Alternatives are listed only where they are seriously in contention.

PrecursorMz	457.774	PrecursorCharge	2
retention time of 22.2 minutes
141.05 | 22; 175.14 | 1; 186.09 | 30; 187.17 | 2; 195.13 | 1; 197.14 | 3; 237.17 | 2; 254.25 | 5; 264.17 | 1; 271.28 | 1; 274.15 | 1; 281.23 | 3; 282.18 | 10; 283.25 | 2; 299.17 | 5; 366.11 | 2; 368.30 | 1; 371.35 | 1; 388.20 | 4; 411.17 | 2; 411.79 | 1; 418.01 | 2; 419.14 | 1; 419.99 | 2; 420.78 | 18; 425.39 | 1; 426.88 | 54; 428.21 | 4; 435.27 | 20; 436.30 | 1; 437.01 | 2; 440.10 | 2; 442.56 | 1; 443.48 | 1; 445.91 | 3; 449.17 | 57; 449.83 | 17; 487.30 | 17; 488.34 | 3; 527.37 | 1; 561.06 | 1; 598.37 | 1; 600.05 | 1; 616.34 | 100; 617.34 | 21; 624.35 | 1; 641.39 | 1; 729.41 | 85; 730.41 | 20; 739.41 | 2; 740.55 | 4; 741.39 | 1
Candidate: K[Carbamidomethyl]LEVNVR (prob. 55%); else [Carbamidomethyl]-KLEVNVR (prob. 35%)
Protein: Alkaline shock response membrane anchor protein AmaP (NWMN_2088, A0A0H3K9V4)
Location: 166-172
Matched peaks (first sequence): y3 +NVR 388.20 | y4 +V 487.30 | y5 +E 616.34 | y6 +L 729.41 | b2 +K[Carbamidomethyl]L 299.17 | b3 +E 428.21 | b6 +VNV 740.55 | b2-H2O 281.23 | b2-NH3 282.18 | prec-H2O^2 449.17 | y4 13C 488.34 | y5 13C 617.34 | y6 13C 730.41 | b6 13C 741.39

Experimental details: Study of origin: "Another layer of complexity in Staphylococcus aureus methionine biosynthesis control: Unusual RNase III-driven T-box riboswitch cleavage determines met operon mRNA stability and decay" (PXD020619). Material from Staphylococcus aureus subsp. aureus str. Newman was analysed. The sample: strain: Newman; material: cells; medium: chemically defined medium without methionine; treatment: methionine addition after methionine deprivation; dose: 10 mM methionine; time: 240 min after methionine addition; method: Orbitrap Elite, label-free. The peptides come from proteins digested with trypsin. Precursors were fragmented using CID. Fragment masses are of low resolution, good to about 0.5 m/z.